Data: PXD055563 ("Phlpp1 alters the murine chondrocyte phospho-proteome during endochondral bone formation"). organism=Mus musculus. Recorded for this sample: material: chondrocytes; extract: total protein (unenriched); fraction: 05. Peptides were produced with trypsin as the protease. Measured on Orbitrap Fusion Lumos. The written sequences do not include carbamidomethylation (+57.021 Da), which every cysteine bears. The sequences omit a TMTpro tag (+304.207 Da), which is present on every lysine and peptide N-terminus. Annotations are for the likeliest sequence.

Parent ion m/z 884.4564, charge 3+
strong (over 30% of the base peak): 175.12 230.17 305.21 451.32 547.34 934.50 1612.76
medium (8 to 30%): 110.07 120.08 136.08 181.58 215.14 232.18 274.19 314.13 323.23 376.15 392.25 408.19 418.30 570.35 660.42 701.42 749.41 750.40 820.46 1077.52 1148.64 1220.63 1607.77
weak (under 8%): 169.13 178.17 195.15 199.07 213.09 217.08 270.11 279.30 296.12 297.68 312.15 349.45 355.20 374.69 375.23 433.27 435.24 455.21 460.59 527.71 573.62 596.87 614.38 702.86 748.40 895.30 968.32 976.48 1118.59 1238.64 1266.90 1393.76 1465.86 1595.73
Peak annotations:
136.08 → immonium Y
296.12 → TPD-H2O internal
305.21 → cleaved tag
314.13 → TPD internal
418.30 → b1
451.32 → y1
547.34 → b2
614.38 → y2
660.42 → b3
701.42 → y3
820.46 → b4
934.50 → b5
976.48 → y5
1077.52 → y6
1148.64 → b7
Peptide matches:
1. LEICNLTPDTLTCDSYK (0.99)
Mods: only the fixed ones
Calculated mass: 2650.3479 Da
Mass error: -0.2 ppm
Intensity explained: 35%
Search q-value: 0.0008